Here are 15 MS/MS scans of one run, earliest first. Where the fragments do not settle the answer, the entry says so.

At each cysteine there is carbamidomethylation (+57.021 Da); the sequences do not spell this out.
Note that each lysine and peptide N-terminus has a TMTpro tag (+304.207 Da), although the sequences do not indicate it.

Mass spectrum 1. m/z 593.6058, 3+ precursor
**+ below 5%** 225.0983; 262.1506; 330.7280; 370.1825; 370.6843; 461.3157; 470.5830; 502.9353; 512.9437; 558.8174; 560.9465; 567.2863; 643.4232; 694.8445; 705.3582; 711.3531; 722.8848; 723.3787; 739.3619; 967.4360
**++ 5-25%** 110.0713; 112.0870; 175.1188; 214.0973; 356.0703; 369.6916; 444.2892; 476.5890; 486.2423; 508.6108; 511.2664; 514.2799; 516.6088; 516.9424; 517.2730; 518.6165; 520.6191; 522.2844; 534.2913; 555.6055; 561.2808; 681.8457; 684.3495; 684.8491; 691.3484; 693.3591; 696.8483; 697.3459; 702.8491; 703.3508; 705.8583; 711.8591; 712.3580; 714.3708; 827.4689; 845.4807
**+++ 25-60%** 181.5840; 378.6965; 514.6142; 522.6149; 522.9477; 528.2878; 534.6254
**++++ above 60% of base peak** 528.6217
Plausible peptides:
- RLS[Phospho]S[Phospho]DNRSHSR (prob. 0.95)
Annotated peaks:
m/z 378.6965: y6^2
m/z 175.1188: y1
m/z 486.2423: y4
m/z 110.0713: immonium H
m/z 369.6916: y6-18^2
m/z 112.0870: immonium R-17
m/z 262.1506: y2
m/z 560.9465: precursor-98^3
m/z 643.4232: b3-98
m/z 739.3619: y6-17
m/z 370.1825: y6-17^2
m/z 461.3157: b1

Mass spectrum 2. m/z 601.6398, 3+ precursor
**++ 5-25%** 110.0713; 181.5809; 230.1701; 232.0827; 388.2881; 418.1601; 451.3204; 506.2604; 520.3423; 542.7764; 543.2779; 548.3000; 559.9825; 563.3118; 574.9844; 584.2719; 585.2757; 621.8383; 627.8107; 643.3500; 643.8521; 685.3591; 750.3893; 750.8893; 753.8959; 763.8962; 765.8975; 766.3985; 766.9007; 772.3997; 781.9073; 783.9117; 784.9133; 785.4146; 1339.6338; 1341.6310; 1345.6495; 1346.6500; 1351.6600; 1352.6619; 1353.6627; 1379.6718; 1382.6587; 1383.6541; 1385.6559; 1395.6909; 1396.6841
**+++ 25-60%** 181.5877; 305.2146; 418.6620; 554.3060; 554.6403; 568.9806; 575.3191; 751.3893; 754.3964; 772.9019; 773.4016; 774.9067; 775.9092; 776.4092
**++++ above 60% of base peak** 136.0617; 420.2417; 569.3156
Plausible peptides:
- DQHQRDTS[Phospho]K (prob. 0.90)
- DQHQRDT[Phospho]SK (prob. 0.05)
Annotated peaks, assuming the first:
m/z 420.2417: b1
m/z 568.9806: precursor-98^3
m/z 305.2146: whole tag
m/z 110.0713: immonium H
m/z 451.3204: y1
m/z 643.8521: y8-98^2 isotope
m/z 548.3000: b2
m/z 643.3500: y8-98^2
m/z 520.3423: y2-98
m/z 685.3591: b3
m/z 542.7764: b6^2
m/z 627.8107: b8-98^2

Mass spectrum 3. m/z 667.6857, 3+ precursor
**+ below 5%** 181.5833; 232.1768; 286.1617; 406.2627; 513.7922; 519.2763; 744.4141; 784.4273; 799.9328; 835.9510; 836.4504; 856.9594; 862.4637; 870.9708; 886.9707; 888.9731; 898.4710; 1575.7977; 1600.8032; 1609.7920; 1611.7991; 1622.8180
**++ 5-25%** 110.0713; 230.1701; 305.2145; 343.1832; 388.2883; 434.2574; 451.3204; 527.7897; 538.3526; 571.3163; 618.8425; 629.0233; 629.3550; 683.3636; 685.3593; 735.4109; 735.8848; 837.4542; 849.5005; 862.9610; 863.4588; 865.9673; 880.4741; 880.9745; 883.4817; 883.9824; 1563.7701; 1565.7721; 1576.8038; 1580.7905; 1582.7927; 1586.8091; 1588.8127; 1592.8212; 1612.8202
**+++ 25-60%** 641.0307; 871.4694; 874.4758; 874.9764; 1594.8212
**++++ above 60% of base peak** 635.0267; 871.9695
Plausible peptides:
- EHNVNRIS[Phospho]ESK (prob. 0.99)
Annotated peaks:
m/z 635.0267: precursor-98^3
m/z 434.2574: b1
m/z 527.7897: b6^2
m/z 618.8425: b8-98^2
m/z 305.2145: whole tag
m/z 451.3204: y1
m/z 538.3526: y2
m/z 735.4109: y10-98^2
m/z 343.1832: b3^2
m/z 571.3163: b2
m/z 110.0713: immonium H
m/z 685.3593: b3
m/z 849.5005: y5-98
m/z 683.3636: b9-98^2
m/z 519.2763: b6-17^2
m/z 898.4710: b5
m/z 406.2627: a1
m/z 784.4273: b4
m/z 286.1617: b2^2

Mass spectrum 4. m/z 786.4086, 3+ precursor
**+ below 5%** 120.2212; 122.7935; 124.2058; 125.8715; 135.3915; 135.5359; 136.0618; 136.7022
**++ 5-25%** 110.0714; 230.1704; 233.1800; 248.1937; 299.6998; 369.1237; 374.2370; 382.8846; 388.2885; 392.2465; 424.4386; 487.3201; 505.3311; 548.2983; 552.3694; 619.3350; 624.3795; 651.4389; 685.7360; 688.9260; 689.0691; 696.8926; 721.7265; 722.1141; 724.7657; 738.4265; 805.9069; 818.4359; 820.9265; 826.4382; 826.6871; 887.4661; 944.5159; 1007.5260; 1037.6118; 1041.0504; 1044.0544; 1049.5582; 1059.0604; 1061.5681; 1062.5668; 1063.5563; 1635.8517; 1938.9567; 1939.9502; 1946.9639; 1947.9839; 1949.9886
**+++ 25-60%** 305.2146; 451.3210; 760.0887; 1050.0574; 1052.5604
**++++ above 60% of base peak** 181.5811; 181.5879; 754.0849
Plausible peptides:
- S[Phospho]LHNEQVENRDVTK (prob. 0.90)
Annotated peaks:
m/z 305.2146: whole tag
m/z 451.3210: y1
m/z 552.3694: y2
m/z 110.0714: immonium H
m/z 487.3201: b2-98
m/z 624.3795: b3-98
m/z 1635.8517: y11
m/z 738.4265: b4-98
m/z 696.8926: y9^2
m/z 818.4359: y11^2
m/z 651.4389: y3

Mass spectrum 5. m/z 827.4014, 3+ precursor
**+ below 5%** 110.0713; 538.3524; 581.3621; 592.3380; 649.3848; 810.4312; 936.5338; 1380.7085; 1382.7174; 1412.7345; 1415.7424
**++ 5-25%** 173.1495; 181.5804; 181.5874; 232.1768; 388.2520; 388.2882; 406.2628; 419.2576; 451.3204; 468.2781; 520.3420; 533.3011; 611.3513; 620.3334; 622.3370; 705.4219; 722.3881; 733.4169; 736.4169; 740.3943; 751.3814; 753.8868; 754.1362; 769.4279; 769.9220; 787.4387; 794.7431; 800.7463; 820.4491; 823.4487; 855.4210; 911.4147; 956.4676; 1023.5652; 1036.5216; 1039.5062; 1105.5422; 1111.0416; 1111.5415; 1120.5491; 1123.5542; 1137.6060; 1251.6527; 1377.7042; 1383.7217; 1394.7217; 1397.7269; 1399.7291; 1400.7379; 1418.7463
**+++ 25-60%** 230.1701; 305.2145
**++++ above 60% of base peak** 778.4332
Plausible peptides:
- TTDECKT[Phospho]TDECK (prob. 0.95)
Annotated peaks:
m/z 305.2145: whole tag
m/z 451.3204: y1
m/z 622.3370: b3
m/z 740.3943: y3
m/z 794.7431: precursor-98^3
m/z 1039.5062: y6-98
m/z 956.4676: y5
m/z 611.3513: y2
m/z 751.3814: b4
m/z 406.2628: b1
m/z 855.4210: y4
m/z 722.3881: y3-18
m/z 911.4147: b5

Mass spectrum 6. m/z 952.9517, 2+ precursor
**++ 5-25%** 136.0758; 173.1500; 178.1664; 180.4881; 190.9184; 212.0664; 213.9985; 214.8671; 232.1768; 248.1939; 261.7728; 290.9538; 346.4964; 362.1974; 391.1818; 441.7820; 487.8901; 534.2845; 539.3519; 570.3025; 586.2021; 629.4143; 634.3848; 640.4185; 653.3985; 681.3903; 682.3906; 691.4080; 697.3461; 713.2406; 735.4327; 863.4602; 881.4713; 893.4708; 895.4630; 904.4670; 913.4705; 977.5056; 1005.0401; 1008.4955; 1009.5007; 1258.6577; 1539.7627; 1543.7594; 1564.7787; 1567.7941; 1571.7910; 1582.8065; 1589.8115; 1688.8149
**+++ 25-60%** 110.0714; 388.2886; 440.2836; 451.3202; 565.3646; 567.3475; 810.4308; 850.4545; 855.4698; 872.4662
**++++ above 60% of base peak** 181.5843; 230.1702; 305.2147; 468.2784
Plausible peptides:
- YVNEM[Oxidation]DTS[Phospho]NK (prob. 0.90)
- YVNEM[Oxidation]DT[Phospho]SNK (prob. 0.10)
Annotated peaks, assuming the first:
m/z 468.2784: b1
m/z 305.2147: whole tag
m/z 451.3202: y1
m/z 440.2836: a1
m/z 567.3475: b2
m/z 850.4545: y5-98
m/z 810.4308: b4
m/z 565.3646: y2
m/z 136.0758: immonium Y
m/z 1009.5007: b6-64 isotope
m/z 735.4327: y4-98
m/z 681.3903: b3
m/z 1008.4955: b6-64
m/z 634.3848: y3-98
m/z 539.3519: a2
m/z 893.4708: b5-64
m/z 653.3985: a3

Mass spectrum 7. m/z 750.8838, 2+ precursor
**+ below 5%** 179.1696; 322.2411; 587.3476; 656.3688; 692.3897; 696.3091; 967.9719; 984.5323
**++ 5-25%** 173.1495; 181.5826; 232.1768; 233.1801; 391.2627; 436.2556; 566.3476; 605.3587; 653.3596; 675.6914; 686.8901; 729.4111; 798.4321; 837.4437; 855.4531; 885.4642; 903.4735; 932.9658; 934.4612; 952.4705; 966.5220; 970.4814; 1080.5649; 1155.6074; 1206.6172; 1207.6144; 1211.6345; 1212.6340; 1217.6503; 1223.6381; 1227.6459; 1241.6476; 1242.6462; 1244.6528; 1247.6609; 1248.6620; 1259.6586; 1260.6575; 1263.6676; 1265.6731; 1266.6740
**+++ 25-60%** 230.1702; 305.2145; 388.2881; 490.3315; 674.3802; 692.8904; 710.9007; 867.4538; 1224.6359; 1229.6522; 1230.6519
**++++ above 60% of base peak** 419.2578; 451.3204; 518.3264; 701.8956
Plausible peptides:
- NVSS[Phospho]YDK (prob. 0.99)
Annotated peaks:
m/z 419.2578: b1
m/z 451.3204: y1
m/z 518.3264: b2
m/z 701.8956: precursor-98^2
m/z 305.2145: whole tag
m/z 490.3315: a2
m/z 674.3802: b4-98
m/z 605.3587: b3
m/z 885.4642: y5-98
m/z 566.3476: y2
m/z 729.4111: y3
m/z 952.4705: b6-98
m/z 798.4321: y4-98
m/z 391.2627: a1
m/z 837.4437: b5-98
m/z 984.5323: y6-98
m/z 587.3476: b3-18

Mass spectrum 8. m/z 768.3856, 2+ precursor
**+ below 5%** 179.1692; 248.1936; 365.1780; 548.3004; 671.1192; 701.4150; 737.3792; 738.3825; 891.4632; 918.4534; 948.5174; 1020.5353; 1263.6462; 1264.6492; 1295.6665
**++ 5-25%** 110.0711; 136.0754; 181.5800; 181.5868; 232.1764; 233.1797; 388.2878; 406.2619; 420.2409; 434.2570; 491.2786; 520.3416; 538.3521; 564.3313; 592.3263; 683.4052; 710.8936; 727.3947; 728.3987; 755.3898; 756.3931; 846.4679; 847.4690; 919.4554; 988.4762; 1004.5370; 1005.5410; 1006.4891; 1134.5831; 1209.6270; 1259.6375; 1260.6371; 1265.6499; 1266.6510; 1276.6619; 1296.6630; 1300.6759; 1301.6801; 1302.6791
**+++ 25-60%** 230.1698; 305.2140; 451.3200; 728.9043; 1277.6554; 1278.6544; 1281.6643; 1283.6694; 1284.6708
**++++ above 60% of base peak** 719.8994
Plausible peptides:
- EGTYYS[Phospho]K (prob. 0.99)
Annotated peaks:
m/z 305.2140: whole tag
m/z 451.3200: y1
m/z 434.2570: b1
m/z 592.3263: b3
m/z 683.4052: y3-98
m/z 755.3898: b4
m/z 520.3416: y2-98
m/z 406.2619: a1
m/z 491.2786: b2
m/z 136.0754: immonium Y
m/z 564.3313: a3
m/z 727.3947: a4
m/z 846.4679: y4-98
m/z 1004.5370: y6-98
m/z 918.4534: b5
m/z 737.3792: b4-18

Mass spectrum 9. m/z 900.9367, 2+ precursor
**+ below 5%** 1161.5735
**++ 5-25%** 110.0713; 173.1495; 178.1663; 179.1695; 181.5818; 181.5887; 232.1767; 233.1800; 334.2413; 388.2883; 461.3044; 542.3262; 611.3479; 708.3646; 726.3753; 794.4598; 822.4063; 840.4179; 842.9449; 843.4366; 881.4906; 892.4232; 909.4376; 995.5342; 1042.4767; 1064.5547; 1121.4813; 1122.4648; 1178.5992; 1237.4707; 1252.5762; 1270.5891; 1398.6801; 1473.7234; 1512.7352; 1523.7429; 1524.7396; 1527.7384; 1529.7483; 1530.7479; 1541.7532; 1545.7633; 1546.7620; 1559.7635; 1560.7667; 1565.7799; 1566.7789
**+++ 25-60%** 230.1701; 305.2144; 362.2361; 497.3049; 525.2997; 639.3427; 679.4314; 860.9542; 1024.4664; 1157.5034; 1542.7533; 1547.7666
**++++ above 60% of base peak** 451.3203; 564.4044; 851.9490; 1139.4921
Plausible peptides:
- GYNS[Phospho]NSDDIK (prob. 0.65)
- GYNSNS[Phospho]DDIK (prob. 0.30)
Annotated peaks, assuming the first:
m/z 451.3203: y1
m/z 564.4044: y2
m/z 1139.4921: b8-98
m/z 851.9490: precursor-98^2
m/z 305.2144: whole tag
m/z 362.2361: b1
m/z 679.4314: y3
m/z 639.3427: b3
m/z 525.2997: b2
m/z 1024.4664: b7-98
m/z 497.3049: a2
m/z 708.3646: b4-98
m/z 822.4063: b5-98
m/z 881.4906: y5
m/z 1064.5547: y7-98
m/z 1252.5762: b9-98
m/z 995.5342: y6
m/z 794.4598: y4
m/z 1178.5992: y8-98
m/z 909.4376: b6-98
m/z 611.3479: a3
m/z 334.2413: a1
m/z 1237.4707: b8
m/z 892.4232: precursor-17^2

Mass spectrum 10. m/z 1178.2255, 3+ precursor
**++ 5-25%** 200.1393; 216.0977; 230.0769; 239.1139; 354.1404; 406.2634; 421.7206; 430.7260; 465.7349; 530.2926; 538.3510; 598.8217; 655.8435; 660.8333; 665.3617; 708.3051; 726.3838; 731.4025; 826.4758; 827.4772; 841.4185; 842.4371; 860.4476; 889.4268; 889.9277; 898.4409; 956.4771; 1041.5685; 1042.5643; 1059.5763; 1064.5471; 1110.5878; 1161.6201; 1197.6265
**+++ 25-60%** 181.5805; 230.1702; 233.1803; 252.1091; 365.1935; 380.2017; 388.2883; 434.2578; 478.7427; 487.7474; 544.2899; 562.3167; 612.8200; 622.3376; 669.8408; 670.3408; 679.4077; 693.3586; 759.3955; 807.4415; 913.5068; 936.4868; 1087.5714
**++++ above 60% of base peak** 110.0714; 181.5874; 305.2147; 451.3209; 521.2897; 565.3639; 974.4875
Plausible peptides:
- TDTHTNIHNINDNIENSSS[Phospho]QSFNNK (prob. 0.85)
- TDTHTNIHNINDNIENSS[Phospho]SQSFNNK (prob. 0.10)
Annotated peaks, assuming the first:
m/z 521.2897: b2
m/z 974.4875: b6
m/z 110.0714: immonium H
m/z 451.3209: y1
m/z 305.2147: whole tag
m/z 565.3639: y2
m/z 487.7474: b6^2
m/z 252.1091: internal-HN
m/z 670.3408: b9^2 isotope
m/z 1087.5714: b7
m/z 679.4077: y3
m/z 669.8408: b9^2
m/z 622.3376: b3
m/z 478.7427: b6-18^2
m/z 544.2899: b7^2
m/z 759.3955: b4
m/z 380.2017: b4^2
m/z 612.8200: b8^2
m/z 913.5068: y5
m/z 365.1935: internal-NIH
m/z 731.4025: a4
m/z 406.2634: b1
m/z 889.9277: b13-17^2 isotope
m/z 230.0769: internal-ND
m/z 956.4771: b6-18
m/z 1059.5763: a7
m/z 827.4772: y4 isotope
m/z 421.7206: b5-18^2
m/z 860.4476: b5
m/z 826.4758: y4
m/z 239.1139: internal-TH
m/z 430.7260: b5^2
m/z 216.0977: internal-TN
m/z 660.8333: b9-18^2
m/z 842.4371: b5-18
m/z 726.3838: b10^2
m/z 1042.5643: y6 isotope
m/z 889.4268: b13-17^2
m/z 1197.6265: y8-98
m/z 1041.5685: y6
m/z 1110.5878: y7-98
m/z 354.1404: internal-DTH

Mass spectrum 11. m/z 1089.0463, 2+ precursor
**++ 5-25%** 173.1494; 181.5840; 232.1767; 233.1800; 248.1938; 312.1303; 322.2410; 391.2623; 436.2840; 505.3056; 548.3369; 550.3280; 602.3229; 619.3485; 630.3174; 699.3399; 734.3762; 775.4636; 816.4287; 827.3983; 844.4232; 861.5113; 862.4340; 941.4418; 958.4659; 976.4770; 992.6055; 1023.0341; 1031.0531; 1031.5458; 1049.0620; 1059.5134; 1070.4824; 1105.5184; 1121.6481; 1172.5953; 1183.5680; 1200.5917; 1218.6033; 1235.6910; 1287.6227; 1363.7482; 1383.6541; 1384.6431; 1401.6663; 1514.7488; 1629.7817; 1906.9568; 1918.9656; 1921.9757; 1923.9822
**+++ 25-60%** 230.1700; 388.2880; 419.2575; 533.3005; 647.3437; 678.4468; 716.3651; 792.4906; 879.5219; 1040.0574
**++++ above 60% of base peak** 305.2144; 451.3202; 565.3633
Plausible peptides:
- NNNS[Phospho]QNELSNINK (prob. 0.98)
Annotated peaks:
m/z 565.3633: y2
m/z 451.3202: y1
m/z 305.2144: whole tag
m/z 647.3437: b3
m/z 419.2575: b1
m/z 879.5219: y5
m/z 716.3651: b4-98
m/z 533.3005: b2
m/z 1040.0574: precursor-98^2
m/z 792.4906: y4
m/z 678.4468: y3
m/z 844.4232: b5-98
m/z 992.6055: y6
m/z 958.4659: b6-98
m/z 1200.5917: b8-98
m/z 1401.6663: b10-98
m/z 505.3056: a2
m/z 619.3485: a3
m/z 391.2623: a1
m/z 1287.6227: b9-98
m/z 1235.6910: y8
m/z 548.3369: y2-17
m/z 1121.6481: y7
m/z 1514.7488: b11-98
m/z 1363.7482: y9
m/z 861.5113: y5-18
m/z 630.3174: b3-17
m/z 775.4636: y4-17

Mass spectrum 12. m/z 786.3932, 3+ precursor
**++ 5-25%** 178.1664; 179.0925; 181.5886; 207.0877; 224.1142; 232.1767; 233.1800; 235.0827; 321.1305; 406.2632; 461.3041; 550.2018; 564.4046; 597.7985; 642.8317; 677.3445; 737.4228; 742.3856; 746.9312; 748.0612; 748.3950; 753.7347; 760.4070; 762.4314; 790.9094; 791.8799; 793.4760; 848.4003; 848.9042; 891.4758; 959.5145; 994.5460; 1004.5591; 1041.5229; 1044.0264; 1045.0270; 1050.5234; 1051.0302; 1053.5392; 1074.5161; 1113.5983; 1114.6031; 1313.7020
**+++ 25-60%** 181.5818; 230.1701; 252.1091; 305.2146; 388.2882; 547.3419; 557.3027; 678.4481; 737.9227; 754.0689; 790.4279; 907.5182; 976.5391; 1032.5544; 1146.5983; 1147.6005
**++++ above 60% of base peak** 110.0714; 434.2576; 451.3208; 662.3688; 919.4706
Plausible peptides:
- EIDQEINHS[Phospho]NDNIK (prob. 0.99)
Annotated peaks:
m/z 451.3208: y1
m/z 662.3688: b3
m/z 110.0714: immonium H
m/z 919.4706: b5
m/z 434.2576: b1
m/z 790.4279: b4
m/z 678.4481: y3
m/z 305.2146: whole tag
m/z 1032.5544: b6
m/z 1147.6005: b7 isotope
m/z 976.5391: y6-98
m/z 547.3419: b2
m/z 1146.5983: b7
m/z 907.5182: y5
m/z 252.1091: internal-NH
m/z 557.3027: y7-98^2
m/z 564.4046: y2
m/z 891.4758: a5
m/z 848.9042: y11^2 isotope
m/z 793.4760: y4
m/z 406.2632: a1
m/z 848.4003: y11^2
m/z 1114.6031: y7-98 isotope
m/z 224.1142: internal-NH-28
m/z 1113.5983: y7-98
m/z 1074.5161: y6
m/z 762.4314: a4
m/z 1004.5591: a6
m/z 753.7347: precursor-98^3

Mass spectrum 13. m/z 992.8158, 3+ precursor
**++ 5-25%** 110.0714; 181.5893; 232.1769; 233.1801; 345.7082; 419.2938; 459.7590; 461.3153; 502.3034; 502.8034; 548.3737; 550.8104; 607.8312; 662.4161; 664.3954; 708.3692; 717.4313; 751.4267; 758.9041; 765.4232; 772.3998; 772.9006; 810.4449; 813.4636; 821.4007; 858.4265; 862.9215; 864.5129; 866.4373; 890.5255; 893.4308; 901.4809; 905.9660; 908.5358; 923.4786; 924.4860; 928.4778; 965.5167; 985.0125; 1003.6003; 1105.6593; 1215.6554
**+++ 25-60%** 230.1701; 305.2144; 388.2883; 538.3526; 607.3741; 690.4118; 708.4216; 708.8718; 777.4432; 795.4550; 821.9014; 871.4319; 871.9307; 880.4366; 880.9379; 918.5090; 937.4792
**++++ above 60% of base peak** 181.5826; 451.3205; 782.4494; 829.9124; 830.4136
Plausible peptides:
- RQQSNIS[Phospho]NSNQDTLLSTS[Phospho]SK (prob. 0.95)
Annotated peaks:
m/z 830.4136: b12-98^2 isotope
m/z 451.3205: y1
m/z 829.9124: b12-98^2
m/z 880.9379: b13-98^2 isotope
m/z 538.3526: y2
m/z 305.2144: whole tag
m/z 607.3741: y3-98
m/z 795.4550: y5-98
m/z 880.4366: b13-98^2
m/z 708.4216: y4-98
m/z 918.5090: b5
m/z 461.3153: b1
m/z 772.9006: b11-98^2 isotope
m/z 908.5358: y6-98
m/z 607.8312: b8-98^2
m/z 550.8104: b7-98^2
m/z 708.3692: b10-98^2
m/z 772.3998: b11-98^2
m/z 459.7590: b5^2
m/z 901.4809: b5-17
m/z 717.4313: b3
m/z 893.4308: y5

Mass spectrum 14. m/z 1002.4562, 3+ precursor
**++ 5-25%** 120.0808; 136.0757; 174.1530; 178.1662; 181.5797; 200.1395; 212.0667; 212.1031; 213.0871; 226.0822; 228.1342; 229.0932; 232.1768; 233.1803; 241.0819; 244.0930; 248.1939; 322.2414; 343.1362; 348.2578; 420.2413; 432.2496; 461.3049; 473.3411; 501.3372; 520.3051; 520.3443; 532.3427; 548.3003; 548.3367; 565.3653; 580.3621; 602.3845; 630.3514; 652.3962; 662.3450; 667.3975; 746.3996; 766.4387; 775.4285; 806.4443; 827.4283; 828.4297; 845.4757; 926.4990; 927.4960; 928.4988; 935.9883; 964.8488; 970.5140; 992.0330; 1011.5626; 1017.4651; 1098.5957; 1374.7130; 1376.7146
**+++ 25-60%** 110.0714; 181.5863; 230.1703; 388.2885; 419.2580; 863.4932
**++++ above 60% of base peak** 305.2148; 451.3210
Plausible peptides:
- NTS[Phospho]NDS[Phospho]EQINNNLSFPNSNK (prob. 0.50)
- NTSNDS[Phospho]EQINNNLS[Phospho]FPNSNK (prob. 0.25)
- NTS[Phospho]NDSEQINNNLS[Phospho]FPNSNK (prob. 0.10)
Annotated peaks, assuming the first:
m/z 451.3210: y1
m/z 305.2148: whole tag
m/z 419.2580: b1
m/z 863.4932: y5
m/z 565.3653: y2
m/z 652.3962: y3
m/z 766.4387: y4
m/z 120.0808: immonium F
m/z 520.3051: b2
m/z 845.4757: y5-18
m/z 343.1362: internal-NNN
m/z 432.2496: y5^2
m/z 548.3367: y2-17

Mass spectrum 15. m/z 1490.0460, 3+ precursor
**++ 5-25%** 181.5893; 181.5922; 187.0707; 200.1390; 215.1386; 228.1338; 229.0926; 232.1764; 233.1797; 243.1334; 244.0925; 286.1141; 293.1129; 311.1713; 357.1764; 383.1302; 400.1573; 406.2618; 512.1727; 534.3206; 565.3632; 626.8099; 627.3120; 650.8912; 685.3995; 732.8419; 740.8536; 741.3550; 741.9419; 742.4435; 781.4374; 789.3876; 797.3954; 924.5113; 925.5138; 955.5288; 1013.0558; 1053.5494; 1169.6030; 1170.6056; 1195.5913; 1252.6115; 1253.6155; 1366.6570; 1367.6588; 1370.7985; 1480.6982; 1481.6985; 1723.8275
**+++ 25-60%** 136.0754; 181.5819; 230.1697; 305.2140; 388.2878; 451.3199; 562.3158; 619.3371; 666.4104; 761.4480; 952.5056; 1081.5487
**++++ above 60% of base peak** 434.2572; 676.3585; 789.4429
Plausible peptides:
- EQGGLYENGNNIEIVGEENIES[Phospho]DIS[Phospho]SKDTNK (prob. 0.80)
- EQGGLYENGNNIEIVGEENIES[Phospho]DISS[Phospho]KDTNK (prob. 0.15)
Annotated peaks, assuming the first:
m/z 789.4429: b5
m/z 434.2572: b1
m/z 676.3585: b4
m/z 952.5056: b6
m/z 1081.5487: b7
m/z 305.2140: whole tag
m/z 451.3199: y1
m/z 666.4104: y3
m/z 562.3158: b2
m/z 761.4480: a5
m/z 136.0754: immonium Y
m/z 619.3371: b3
m/z 565.3632: y2
m/z 1195.5913: b8
m/z 781.4374: y4
m/z 742.4435: y8-98^2 isotope
m/z 741.9419: y8-98^2
m/z 406.2618: a1
m/z 1481.6985: b11 isotope
m/z 650.8912: y6^2
m/z 1367.6588: b10 isotope
m/z 925.5138: a6 isotope
m/z 243.1334: internal-IE
m/z 293.1129: internal-YE
m/z 244.0925: internal-EN
m/z 924.5113: a6
m/z 286.1141: internal-NGN
m/z 357.1764: internal-NIE
m/z 534.3206: a2
m/z 228.1338: internal-NI
m/z 685.3995: y7-98^2
m/z 1053.5494: a7
m/z 215.1386: internal-IE-28
m/z 1253.6155: b9 isotope
m/z 1366.6570: b10
m/z 1252.6115: b9
m/z 400.1573: internal-NGNN
m/z 1480.6982: b11
m/z 187.0707: internal-GE
m/z 229.0926: internal-NN
m/z 200.1390: internal-NI-28

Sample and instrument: The material is from Plasmodium falciparum 3D7. Recorded for this sample: strain: 3D7; material: schizonts; treatment: compound 2 for 2 h then washout for 15 min; extract: phosphopeptides (SMOAC TiO2 and Fe-NTA), high pH reversed-phase fraction; tmt mix: PKG-GFP control, pkg T695A and pkg T695E lines (rapamycin treated), 3 biological x 2 technical replicates; fraction: 4. Proteins were subjected to digestion with trypsin. For these measurements the instrument was Orbitrap Eclipse and fragmentation was done by HCD.